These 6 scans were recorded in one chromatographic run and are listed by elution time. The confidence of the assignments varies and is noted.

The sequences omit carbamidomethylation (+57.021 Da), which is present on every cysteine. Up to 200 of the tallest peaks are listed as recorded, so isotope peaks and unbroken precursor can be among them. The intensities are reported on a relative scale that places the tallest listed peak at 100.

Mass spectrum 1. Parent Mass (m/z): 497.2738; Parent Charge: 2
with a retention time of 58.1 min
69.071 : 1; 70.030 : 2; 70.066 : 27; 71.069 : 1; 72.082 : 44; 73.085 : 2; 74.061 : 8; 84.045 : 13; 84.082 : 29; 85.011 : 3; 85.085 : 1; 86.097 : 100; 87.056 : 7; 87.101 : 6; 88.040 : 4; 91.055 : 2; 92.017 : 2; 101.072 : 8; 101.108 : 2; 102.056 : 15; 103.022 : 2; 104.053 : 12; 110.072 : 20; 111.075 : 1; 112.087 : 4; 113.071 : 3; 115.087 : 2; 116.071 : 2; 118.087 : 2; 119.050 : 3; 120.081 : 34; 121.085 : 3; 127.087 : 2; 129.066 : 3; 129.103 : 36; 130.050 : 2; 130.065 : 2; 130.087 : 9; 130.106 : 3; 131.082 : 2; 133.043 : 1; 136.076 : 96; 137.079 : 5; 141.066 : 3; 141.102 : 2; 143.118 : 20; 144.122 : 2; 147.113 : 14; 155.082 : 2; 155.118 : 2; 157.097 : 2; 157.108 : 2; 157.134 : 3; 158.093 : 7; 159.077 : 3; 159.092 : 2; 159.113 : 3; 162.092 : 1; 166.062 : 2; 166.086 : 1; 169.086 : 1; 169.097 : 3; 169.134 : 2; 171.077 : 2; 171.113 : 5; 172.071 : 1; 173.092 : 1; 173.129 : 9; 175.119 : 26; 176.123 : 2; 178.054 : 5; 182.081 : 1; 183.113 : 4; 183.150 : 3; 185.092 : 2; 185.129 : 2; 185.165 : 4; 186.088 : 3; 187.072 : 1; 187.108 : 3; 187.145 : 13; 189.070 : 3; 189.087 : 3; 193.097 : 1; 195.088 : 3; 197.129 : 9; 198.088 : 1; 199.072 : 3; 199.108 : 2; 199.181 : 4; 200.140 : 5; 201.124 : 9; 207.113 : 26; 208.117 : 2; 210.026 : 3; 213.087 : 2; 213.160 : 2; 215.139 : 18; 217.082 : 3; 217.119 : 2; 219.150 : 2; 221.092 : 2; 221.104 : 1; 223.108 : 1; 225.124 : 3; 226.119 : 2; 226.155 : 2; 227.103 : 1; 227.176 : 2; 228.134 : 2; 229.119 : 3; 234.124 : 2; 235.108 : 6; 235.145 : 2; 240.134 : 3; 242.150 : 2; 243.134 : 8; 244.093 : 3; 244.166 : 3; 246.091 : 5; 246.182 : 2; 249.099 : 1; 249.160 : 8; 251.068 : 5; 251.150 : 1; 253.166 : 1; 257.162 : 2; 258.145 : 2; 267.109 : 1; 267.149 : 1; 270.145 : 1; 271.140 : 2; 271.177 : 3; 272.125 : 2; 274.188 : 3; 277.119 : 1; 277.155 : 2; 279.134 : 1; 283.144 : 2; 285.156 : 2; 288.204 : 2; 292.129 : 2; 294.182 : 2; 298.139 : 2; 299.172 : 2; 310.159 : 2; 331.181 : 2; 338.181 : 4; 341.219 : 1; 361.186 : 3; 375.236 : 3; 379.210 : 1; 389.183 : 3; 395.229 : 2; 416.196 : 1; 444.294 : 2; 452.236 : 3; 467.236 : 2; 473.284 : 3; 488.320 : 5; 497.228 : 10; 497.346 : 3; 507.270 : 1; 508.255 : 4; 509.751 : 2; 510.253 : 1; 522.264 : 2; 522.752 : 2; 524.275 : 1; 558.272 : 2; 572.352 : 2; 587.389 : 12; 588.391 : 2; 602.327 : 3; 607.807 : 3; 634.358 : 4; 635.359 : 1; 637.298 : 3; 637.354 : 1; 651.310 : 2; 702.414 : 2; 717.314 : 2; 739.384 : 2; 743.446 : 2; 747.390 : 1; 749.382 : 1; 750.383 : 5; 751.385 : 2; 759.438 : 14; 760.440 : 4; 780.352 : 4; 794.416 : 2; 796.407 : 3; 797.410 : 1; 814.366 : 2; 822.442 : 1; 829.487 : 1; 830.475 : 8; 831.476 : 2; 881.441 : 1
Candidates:
1. YAGDVLTVR: fairly high
Chemical formula: C44H72N12O14; Error: +4.0 ppm; Share of listed intensity explained: 46%; Bond coverage: 8 of 8
Matched peaks:
| m/z | ion |
|---|---|
| 86.097 | L/I immonium |
| 136.076 | Y immonium |
| 72.082 | V immonium |
| 175.119 | y1 |
| 207.113 | a2 |
| 215.139 | int. LT |
| 759.438 | y7 |
| 187.145 | int. LT-CO |
| 587.389 | y5 |
| 173.129 | int. TV-CO |
| 201.124 | int. TV |
| 197.129 | int. LT-H2O |
| 830.475 | y8 |
| 101.072 | int. AG-CO |
| 74.061 | T immonium |
| 158.093 | y1-NH3 |
| 235.108 | b2 |
| 87.101 | L/I immonium M+1 |
| 488.320 | y4 |
| 137.079 | Y immonium M+1 |
| 760.440 | y7 M+1 |
| 88.040 | D immonium |
| 112.087 | R-NH3 immonium |
| 183.113 | int. TV-H2O |
| 185.165 | int. VL-CO |
| 375.236 | y3 |
| 129.066 | int. AG |
| 244.093 | int. AGD |
| 274.188 | y2 |
| 208.117 | a2 M+1 |
| 588.391 | y5 M+1 |
| 213.160 | int. VL |
| 272.125 | int. GDV |
| 831.476 | y8 M+1 |
| 292.129 | b3 |
| 257.162 | y2-NH3 |
| 176.123 | y1 M+1 |
| 702.414 | y6 |
| 73.085 | V immonium M+1 |
| 157.108 | y1-H2O |

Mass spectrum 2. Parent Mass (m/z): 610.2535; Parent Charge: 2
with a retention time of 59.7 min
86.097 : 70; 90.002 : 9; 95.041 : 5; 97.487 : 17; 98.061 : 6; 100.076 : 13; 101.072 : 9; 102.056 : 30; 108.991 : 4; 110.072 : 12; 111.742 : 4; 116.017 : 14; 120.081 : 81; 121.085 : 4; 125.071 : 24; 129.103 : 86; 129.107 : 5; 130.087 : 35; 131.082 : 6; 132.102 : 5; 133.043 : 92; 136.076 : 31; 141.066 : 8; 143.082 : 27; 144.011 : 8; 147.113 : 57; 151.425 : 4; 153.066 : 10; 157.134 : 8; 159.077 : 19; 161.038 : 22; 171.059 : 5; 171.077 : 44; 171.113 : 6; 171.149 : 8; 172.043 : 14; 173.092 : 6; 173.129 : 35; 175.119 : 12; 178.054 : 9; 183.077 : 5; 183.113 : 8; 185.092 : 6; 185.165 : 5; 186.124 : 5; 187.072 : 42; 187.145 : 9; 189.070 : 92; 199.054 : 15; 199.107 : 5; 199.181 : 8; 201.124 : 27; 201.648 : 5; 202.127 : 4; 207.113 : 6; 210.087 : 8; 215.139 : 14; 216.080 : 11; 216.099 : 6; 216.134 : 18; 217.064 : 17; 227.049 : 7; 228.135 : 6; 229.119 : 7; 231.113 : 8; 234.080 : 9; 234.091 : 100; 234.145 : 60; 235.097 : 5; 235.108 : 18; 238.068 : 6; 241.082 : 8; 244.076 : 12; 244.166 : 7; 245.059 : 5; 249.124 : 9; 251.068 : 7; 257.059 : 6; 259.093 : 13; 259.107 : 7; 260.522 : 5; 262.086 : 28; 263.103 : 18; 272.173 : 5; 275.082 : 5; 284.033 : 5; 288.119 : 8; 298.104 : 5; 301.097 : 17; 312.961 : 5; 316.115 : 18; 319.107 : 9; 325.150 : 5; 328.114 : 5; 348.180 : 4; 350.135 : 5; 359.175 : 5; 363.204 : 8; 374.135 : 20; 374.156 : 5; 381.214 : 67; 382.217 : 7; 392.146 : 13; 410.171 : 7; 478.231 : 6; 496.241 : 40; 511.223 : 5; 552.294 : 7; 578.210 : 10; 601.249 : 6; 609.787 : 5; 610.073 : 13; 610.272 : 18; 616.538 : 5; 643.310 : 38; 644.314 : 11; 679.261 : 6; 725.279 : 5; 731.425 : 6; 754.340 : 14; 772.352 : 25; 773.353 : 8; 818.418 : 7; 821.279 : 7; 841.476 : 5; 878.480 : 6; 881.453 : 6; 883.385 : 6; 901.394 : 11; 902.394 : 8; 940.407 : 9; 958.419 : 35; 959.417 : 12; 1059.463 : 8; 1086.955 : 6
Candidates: no peptide assigned

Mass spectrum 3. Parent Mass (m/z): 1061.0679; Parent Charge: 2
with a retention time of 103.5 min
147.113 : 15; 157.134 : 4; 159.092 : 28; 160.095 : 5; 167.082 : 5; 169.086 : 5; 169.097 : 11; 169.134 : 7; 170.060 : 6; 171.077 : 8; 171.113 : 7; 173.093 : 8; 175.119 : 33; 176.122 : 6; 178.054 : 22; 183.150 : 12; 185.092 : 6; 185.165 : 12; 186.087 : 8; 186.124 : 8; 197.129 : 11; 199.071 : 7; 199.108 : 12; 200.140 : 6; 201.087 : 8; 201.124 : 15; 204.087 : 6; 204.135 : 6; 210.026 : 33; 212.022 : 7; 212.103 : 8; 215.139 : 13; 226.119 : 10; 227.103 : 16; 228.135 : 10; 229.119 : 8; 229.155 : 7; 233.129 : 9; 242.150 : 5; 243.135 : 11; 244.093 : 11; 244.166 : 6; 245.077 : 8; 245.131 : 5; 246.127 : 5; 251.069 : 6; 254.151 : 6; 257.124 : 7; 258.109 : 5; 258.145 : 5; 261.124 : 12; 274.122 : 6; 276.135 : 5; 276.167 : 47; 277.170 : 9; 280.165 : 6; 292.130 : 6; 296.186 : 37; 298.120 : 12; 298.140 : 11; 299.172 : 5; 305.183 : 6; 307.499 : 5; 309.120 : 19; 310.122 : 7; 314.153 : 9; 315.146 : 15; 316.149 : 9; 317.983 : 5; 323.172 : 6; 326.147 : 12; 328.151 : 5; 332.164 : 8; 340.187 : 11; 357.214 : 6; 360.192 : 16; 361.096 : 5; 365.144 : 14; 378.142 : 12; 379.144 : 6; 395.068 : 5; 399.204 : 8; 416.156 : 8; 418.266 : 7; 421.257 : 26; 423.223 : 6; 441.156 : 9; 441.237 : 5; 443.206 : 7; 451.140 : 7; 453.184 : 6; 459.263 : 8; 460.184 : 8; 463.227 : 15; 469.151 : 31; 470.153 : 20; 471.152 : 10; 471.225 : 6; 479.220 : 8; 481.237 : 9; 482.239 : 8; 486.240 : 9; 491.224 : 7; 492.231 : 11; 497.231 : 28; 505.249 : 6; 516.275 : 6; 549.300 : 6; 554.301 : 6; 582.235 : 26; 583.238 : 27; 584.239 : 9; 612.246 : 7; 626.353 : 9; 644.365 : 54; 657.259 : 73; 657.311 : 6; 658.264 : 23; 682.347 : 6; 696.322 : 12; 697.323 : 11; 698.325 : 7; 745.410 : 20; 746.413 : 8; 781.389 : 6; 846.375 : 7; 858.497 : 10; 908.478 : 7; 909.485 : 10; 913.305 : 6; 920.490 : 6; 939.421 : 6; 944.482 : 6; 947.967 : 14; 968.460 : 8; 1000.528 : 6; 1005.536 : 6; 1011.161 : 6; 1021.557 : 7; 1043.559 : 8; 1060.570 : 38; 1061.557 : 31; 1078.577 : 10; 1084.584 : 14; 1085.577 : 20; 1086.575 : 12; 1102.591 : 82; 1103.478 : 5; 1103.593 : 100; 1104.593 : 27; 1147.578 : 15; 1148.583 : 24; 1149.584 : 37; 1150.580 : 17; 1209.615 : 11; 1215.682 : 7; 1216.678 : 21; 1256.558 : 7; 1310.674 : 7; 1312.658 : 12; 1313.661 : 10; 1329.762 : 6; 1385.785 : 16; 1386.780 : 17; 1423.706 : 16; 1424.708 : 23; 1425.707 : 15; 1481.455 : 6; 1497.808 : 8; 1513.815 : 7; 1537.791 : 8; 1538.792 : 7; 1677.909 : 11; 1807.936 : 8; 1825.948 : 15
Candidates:
1. WQQYQGLLPPGTTIDVFR with an M+2 precursor: medium
2. WQQYQ(deam)GLLPPGTTIDVFR with an M+1 precursor: very low
Either deamidation, or the instrument picked a heavier isotope.
Matched peaks, assuming the first:
| m/z | ion |
|---|---|
| 1103.593 | y10 M+1 |
| 1102.591 | y10 |
| 175.119 | y1 |
| 159.092 | W immonium |
| 1104.593 | y10 M+2 |
| 421.257 | y3 |
| 1216.678 | y11 M+1 |
| 1085.577 | y10-NH3 |
| 1386.780 | y13 M+1 |
| 1385.785 | y13 |
| 315.146 | b2 |
| 1084.584 | y10-H2O |
| 298.120 | b2-NH3 |
| 1086.575 | y10-NH3 M+1 |
| 909.485 | y8 M+1 |
| 1215.682 | y11 |
| 908.478 | y8 |
| 443.206 | b3 |
| 1005.536 | y9 |
| 176.122 | y1 M+1 |
| 160.095 | W immonium M+1 |

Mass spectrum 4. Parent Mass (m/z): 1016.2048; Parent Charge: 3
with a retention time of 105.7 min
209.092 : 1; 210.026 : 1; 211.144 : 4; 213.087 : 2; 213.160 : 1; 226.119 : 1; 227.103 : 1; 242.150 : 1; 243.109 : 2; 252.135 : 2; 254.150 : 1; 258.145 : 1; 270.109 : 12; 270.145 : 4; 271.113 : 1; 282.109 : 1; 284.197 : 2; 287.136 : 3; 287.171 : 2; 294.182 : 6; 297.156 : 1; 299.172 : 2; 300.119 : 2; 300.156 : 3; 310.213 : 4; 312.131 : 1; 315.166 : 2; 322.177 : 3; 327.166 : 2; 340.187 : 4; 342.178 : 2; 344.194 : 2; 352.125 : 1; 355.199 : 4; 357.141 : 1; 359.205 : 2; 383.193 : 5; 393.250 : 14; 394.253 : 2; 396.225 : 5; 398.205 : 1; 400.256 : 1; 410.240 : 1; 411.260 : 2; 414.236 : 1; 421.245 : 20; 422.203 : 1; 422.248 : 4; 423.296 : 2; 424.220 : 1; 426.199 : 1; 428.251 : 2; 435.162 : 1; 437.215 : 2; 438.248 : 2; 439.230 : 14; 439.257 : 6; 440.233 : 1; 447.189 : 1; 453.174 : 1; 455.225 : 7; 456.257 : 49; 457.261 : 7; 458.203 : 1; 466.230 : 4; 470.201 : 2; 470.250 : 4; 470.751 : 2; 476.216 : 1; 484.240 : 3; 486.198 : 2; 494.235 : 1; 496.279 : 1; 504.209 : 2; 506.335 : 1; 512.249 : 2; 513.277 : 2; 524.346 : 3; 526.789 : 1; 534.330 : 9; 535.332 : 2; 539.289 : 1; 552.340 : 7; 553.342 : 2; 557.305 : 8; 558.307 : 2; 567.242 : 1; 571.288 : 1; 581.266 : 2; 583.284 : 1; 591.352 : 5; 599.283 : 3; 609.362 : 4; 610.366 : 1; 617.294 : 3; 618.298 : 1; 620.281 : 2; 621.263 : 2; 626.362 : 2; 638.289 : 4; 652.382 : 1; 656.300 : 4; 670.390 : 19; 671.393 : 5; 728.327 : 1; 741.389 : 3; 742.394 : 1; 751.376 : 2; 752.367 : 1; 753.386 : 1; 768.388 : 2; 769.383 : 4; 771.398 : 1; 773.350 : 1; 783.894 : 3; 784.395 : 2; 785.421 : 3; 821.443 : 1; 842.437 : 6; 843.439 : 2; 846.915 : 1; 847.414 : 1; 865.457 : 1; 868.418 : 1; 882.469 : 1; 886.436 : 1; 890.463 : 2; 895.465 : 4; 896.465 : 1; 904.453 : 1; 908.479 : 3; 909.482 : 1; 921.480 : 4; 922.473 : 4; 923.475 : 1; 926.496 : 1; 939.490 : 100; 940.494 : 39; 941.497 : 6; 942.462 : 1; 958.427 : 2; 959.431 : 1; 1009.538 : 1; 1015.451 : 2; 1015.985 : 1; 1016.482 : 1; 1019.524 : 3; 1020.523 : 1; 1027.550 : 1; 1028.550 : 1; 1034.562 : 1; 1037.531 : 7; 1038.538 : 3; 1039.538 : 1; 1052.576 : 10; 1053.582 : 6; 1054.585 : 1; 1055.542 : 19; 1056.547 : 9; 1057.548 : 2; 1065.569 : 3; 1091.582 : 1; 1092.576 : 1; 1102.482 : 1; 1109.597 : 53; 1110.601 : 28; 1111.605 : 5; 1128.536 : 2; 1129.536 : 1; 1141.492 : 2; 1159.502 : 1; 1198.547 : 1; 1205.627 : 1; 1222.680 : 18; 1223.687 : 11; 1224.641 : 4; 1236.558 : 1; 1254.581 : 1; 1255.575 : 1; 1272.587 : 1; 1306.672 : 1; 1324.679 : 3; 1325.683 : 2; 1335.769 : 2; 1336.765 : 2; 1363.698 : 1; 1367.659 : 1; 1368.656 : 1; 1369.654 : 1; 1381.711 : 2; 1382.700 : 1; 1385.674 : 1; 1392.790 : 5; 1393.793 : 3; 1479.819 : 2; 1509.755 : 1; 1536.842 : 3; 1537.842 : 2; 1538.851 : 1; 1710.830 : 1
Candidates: no reliable match

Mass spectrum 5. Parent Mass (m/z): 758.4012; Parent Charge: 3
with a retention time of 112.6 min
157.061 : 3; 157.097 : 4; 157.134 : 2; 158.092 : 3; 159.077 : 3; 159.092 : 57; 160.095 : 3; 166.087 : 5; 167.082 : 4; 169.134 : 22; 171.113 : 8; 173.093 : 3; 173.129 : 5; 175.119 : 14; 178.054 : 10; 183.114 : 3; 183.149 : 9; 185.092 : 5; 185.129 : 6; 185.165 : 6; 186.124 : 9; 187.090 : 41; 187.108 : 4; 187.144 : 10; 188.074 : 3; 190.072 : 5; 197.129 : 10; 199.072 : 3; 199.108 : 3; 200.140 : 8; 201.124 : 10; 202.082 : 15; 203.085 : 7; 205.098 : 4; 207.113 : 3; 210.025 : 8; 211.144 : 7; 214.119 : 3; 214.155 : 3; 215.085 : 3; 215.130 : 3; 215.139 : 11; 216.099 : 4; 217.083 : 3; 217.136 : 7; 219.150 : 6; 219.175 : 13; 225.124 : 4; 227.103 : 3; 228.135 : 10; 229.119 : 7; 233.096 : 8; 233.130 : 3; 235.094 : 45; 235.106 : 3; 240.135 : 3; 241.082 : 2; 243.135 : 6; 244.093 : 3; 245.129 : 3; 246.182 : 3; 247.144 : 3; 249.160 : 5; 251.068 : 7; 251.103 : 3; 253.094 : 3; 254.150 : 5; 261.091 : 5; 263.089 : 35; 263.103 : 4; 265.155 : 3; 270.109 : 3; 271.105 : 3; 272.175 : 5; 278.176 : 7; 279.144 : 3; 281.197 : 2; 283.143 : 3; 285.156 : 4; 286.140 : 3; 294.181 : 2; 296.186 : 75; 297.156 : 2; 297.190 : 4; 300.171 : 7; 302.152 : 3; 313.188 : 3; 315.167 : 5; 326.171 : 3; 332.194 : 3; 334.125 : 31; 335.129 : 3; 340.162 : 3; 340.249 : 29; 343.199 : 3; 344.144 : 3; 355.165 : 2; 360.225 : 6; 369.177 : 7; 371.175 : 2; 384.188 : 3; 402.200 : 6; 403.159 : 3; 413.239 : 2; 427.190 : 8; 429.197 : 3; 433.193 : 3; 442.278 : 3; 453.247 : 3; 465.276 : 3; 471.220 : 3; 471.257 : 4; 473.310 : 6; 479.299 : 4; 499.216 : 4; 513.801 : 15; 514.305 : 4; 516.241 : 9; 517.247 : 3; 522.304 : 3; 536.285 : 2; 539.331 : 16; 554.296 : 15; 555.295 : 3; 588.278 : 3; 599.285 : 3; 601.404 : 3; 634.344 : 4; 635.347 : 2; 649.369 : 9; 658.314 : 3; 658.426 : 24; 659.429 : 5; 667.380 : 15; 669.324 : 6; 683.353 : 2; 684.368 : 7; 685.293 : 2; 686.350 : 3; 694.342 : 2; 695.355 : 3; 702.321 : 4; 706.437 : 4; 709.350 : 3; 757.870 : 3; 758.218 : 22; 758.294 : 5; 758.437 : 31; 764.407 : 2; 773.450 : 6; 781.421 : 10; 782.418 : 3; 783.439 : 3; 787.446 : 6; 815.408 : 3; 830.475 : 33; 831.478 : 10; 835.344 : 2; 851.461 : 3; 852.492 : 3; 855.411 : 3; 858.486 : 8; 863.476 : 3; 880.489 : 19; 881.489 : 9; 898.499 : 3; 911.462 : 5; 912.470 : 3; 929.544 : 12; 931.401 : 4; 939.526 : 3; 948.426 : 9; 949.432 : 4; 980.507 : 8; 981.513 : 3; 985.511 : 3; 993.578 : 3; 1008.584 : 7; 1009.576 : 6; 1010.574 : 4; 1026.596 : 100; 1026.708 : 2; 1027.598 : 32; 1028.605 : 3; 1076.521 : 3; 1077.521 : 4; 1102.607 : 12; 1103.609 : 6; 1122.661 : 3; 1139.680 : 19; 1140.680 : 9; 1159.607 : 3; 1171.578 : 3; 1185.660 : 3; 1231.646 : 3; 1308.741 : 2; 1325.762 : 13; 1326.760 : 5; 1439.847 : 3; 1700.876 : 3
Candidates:
1. MMAVNSSNLWLPVGDGK(me)VNVK: low
Matched peaks:
| m/z | ion |
|---|---|
| 1026.596 | y10 |
| 159.092 | W immonium |
| 235.094 | a2 |
| 263.089 | b2 |
| 830.475 | y8 |
| 1027.598 | y10 M+1 |
| 334.125 | b3 |
| 658.426 | y6 |
| 1139.680 | y11 |
| 513.801 | y10++ |
| 1325.762 | y12 |
| 929.544 | y9 |
| 831.478 | y8 M+1 |
| 948.426 | b9 |
| 1140.680 | y11 M+1 |
| 1008.584 | y10-H2O |
| 369.177 | int. PVGD |
| 360.225 | y3 |
| 773.450 | y7 |
| 402.200 | int. SSNL |
| 1326.760 | y12 M+1 |
| 659.429 | y6 M+1 |
| 315.167 | int. SNL |
| 254.150 | int. PVG |
| 285.156 | int. AVN |
| 949.432 | b9 M+1 |
| 514.305 | y10++ M+1 |
| 931.401 | b9-NH3 |
| 403.159 | int. NSSN |
| 1028.605 | y10 M+2 |
| 246.182 | y2 |
| 601.404 | y5 |
| 313.188 | int. VNV |
| 335.129 | b3 M+1 |
| 433.193 | b4 |
| 343.199 | y3-NH3 |
| 302.152 | int. MAV |
| 1122.661 | y11-NH3 |
| 160.095 | W immonium M+1 |
| 465.276 | y9++ |
| 297.156 | int. SNL-H2O |
| 835.344 | b8 |
| 1308.741 | y12-NH3 |

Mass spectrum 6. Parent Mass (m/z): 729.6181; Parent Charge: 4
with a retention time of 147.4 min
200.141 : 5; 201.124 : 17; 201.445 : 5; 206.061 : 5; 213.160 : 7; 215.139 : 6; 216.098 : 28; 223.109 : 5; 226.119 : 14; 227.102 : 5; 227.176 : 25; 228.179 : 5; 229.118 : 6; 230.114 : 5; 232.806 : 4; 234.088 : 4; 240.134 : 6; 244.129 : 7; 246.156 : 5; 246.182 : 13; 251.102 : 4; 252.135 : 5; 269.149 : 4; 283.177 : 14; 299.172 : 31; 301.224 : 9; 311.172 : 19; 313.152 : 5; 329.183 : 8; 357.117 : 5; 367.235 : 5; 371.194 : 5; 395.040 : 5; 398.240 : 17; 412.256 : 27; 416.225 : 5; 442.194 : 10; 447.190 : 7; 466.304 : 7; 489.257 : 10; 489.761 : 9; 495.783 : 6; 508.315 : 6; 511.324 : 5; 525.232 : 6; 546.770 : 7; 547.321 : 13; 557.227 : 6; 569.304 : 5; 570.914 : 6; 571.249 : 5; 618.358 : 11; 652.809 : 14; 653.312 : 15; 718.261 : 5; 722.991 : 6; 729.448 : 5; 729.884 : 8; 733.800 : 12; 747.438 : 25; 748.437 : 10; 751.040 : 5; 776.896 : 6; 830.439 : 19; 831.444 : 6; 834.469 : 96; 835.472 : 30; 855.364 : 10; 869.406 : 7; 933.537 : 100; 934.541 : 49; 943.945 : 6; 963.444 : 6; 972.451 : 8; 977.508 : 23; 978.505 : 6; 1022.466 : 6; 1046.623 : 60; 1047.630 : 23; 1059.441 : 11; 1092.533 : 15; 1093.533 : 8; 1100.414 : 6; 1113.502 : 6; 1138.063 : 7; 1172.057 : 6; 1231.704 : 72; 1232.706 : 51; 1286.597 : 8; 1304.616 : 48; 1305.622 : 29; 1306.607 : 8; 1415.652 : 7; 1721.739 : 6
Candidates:
1. NTLPSNETLKQELQPDEFPDRSEVK with an M+1 precursor: medium
2. NTLPSN(deam)ETLKQELQPDEFPDRSEVK: very low
Either deamidation, or the instrument picked a heavier isotope.
Matched peaks, assuming the first:
| m/z | ion |
|---|---|
| 216.098 | b2 |
| 977.508 | y8 |
| 830.439 | y7 |
| 311.172 | b3-H2O |
| 246.182 | y2 |
| 618.358 | y5 |
| 489.257 | y8++ |
| 489.761 | y8++ M+1 |
| 329.183 | b3 |
| 978.505 | y8 M+1 |
| 831.444 | y7 M+1 |

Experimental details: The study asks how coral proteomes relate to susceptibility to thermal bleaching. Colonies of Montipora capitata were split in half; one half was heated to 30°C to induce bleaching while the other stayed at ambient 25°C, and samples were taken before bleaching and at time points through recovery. Recorded for this sample: organism: Montipora capitata; material: coral tissue and skeletal matrix. Proteins were subjected to digestion with trypsin. Spectra from Q Exactive, fragmentation method HCD.